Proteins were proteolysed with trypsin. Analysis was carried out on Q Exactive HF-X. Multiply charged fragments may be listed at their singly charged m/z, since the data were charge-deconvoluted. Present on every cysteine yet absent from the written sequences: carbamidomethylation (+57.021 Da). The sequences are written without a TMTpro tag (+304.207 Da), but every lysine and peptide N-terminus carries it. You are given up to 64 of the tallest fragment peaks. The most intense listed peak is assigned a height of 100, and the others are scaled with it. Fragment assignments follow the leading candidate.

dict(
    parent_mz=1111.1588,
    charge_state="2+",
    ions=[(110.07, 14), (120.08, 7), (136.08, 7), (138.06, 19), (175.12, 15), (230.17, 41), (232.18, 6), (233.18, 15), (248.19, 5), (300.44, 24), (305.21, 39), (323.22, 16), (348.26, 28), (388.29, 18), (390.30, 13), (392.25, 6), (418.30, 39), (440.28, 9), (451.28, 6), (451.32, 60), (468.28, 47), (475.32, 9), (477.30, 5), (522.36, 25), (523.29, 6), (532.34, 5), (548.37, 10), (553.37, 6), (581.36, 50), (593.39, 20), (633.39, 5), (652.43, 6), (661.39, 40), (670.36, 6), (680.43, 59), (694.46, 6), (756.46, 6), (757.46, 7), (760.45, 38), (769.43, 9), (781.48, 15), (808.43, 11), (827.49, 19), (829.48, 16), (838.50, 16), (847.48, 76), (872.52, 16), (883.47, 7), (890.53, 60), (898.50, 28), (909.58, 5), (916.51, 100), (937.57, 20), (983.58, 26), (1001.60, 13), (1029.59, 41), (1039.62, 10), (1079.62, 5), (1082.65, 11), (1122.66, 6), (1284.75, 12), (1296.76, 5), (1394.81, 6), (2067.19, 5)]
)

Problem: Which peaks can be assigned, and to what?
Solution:
mz,ion
451.32,y1
522.36,y2
593.39,y3
756.46,y4
827.49,y5
983.58,y7
1082.65,y8
1284.75,y10
468.28,b1
581.36,b2
680.43,b3
781.48,b4
838.50,b5
937.57,b6
440.28,a1
553.37,a2
652.43,a3
909.58,a6
136.08,Y immonium
305.21,intact tag

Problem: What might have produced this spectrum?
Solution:
1. YLVTGVTTVGVAYAAK 0.99

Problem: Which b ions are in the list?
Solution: b1, b2, b3, b4, b5 and b6.

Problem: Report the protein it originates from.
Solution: Putative cytochrome b-c1 complex subunit Rieske-like protein 1 (UQCRFS1P1, P0C7P4), residues 124 to 139; it is shared, with other genes numbering 1.